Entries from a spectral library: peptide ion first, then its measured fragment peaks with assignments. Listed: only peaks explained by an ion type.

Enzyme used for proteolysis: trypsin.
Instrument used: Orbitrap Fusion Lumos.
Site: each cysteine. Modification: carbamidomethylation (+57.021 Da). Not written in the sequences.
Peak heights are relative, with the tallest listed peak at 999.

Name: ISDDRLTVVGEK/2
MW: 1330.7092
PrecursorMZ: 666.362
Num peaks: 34
102.055 28 E immonium
129.102 90 y1-H2O+
130.086 63 y1-NH3+
147.113 146 y1+
173.128 24 a2+
201.121 20 b2+
258.143 51 y2-H2O+
276.155 28 y2+
286.138 10 VGE internal
315.165 11 y3-H2O+
333.176 161 y3+
432.243 63 y4+
531.310 26 y5+
566.300 13 y10++
587.271 12 b5+
632.358 16 y6+
700.365 11 b6+
745.443 12 y7+
783.398 15 b7-H2O+
801.408 63 b7+
872.484 72 a8+
882.465 17 b8-H2O+
900.477 153 b8+
901.545 62 y8+
971.550 90 a9+
999.543 154 b9+
1016.573 180 y9+
1056.566 116 b10+
1114.571 11 y10-NH3+
1157.607 66 a11+
1185.610 129 b11+
1201.612 66 y11-NH3+
1218.635 110 y11+
1331.713 999 parent+
Confidence: near certain

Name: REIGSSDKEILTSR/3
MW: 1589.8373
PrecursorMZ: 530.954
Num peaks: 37
102.054 25 E immonium
112.086 15 R-NH3 immonium
129.113 28 a1+
158.092 31 y1-NH3+
175.119 138 y1+
197.128 17 LT-H2O internal
215.139 36 LT internal
225.121 16 EI-H2O internal
243.133 32 EI internal
244.129 40 DK internal
245.124 31 y2-NH3+
262.151 34 y2+
286.150 24 b2+
346.175 23 y3-NH3+
363.198 231 y3+
428.221 20 b8-H2O++
476.282 555 y4+
515.295 34 a5+
543.287 100 b5+
589.366 702 y5+
602.326 44 a6+
612.314 37 b6-H2O+
630.318 162 b6+
700.403 66 y6-H2O+
718.408 664 y6+
728.316 24 b7-NH3+
745.346 695 b7+
829.479 47 y7-NH3+
846.501 128 y7+
873.439 120 b8+
961.521 22 y8+
974.494 66 a9+
984.470 367 b9-H2O+
1002.484 614 b9+
1087.574 126 a10+
1115.563 157 b10+
1590.844 999 parent+
Confidence: near certain

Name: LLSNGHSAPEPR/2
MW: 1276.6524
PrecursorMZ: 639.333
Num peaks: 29
110.071 88 H immonium
175.118 88 y1+
195.086 36 GH internal
199.180 315 a2+
227.174 146 b2+
255.144 61 y2-NH3+
272.171 914 y2+
397.201 119 y7++
482.734 70 y9++
498.266 299 y4+
517.244 109 y10-H2O++
517.739 107 y10-NH3++
569.303 225 y5+
573.792 42 y11-H2O++
594.337 85 a6+
622.327 91 b6+
630.328 67 parent-H2O++
656.336 559 y6+
709.365 46 b7+
780.391 52 b8+
793.390 147 y7+
850.416 232 y8+
964.459 146 y9+
988.471 40 b10-H2O+
1006.491 194 b10+
1034.467 55 y10-NH3+
1051.489 999 y10+
1164.570 285 y11+
1277.659 910 parent+
Confidence: near certain